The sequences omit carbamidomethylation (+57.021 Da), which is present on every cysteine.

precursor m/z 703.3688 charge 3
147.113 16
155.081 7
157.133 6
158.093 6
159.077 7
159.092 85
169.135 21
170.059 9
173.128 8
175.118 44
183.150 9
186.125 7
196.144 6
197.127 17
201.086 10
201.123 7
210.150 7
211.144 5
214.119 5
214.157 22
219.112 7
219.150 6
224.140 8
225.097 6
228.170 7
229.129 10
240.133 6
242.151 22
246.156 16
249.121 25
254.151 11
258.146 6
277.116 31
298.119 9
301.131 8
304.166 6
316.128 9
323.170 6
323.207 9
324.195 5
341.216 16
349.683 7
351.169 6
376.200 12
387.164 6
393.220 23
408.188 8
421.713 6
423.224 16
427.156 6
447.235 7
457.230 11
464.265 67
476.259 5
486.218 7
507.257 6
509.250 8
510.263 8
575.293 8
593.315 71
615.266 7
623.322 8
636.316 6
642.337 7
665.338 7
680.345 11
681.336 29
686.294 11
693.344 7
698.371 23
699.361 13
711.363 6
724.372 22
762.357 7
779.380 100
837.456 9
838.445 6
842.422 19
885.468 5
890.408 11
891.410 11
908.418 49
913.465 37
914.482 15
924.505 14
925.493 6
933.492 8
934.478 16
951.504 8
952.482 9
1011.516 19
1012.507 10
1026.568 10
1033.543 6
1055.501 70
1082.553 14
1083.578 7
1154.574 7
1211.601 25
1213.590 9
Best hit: KVPSTEAEALASSLMGLFEK, probability 0.99
Calculated monoisotopic mass: 2107.0871 Da; Precursor mass error: -1.2 ppm; Share of listed intensity explained: 15%; Bond coverage: 11 of 19; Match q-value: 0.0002; Protein match: Rab GDP dissociation inhibitor beta (GDI2, P50395); Position in protein: 118-137; Cleavage: one end was not made by the enzyme
Annotation:
  147.113 y1
  211.144 b2-NH3
  228.170 b2
  258.146 y2-H2O
  421.713 b8++
  423.224 y3
  457.230 b9++
  636.316 b13++
  642.337 b6
  698.371 y13++
  724.372 y6
  837.456 y7
  842.422 b8
  885.468 a9
  913.465 b9
  1011.516 y9
  1082.553 y10

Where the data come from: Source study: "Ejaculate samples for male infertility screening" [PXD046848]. The specimen is from Homo sapiens. The sample: material: whole ejaculate; clinical group: healthy normozoospermic fertile. Proteins were cut into peptides with trypsin. The measurements were made on Q Exactive HF.